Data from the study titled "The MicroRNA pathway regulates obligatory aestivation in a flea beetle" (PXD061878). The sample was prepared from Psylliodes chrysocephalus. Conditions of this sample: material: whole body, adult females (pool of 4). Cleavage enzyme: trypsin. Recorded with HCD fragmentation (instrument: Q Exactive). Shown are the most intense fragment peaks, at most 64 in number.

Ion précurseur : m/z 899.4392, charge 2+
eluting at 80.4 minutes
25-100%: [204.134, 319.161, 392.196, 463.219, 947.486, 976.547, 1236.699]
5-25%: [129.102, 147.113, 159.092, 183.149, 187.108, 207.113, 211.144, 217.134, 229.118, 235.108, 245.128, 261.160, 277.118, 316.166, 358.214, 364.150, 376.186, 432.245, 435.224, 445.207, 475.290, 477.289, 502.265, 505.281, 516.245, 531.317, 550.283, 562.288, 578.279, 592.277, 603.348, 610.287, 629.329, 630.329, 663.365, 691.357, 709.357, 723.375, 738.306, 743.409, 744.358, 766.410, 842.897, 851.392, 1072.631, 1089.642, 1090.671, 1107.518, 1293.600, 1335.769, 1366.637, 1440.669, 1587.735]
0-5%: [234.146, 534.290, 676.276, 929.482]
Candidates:
1. IPFFWC(+57.02)PTSMVIN(+0.98)GK [near certain]
Formula: C85H124N18O21S2
Theoretical neutral mass: 1796.8630 Da
Precursor error: +0.5 ppm
Matched intensity: 45%
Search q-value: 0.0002
Protein match: Trans-1,2-dihydrobenzene-1,2-diol dehydrogenase (PSYICH_LOCUS4886, A0A9P0CIA7)
Measured neutral mass: 1796.864 Da
Residues the ladder does not order: P7-M10
Fragment annotation:
- y(1), 147.113
- y(2), 204.134
- y(3), 319.161
- y(4), 432.245
- y(5), 531.317
- y(9), 947.486
- y(10), 1107.518
- y(11), 1293.600
- y(12), 1440.669
- y(13), 1587.735
- y(14)^2, 842.897
- b(2), 211.144
- b(3), 358.214
- b(4), 505.281
- b(5), 691.357
- b(6), 851.392
- b(11), 1366.637
- y(1)-H2O, 129.102
- y(2)-NH3, 187.108
- y(9)-H2O, 929.482
- a(2), 183.149
- a(4), 477.289
- a(5), 663.365
- int PFF, 392.196
- int PTSMV, 516.245
- int PFFW, 578.279
- int PTSMVI, 629.329
- int PFFWC(+57.02), 738.306
- imm(W), 159.092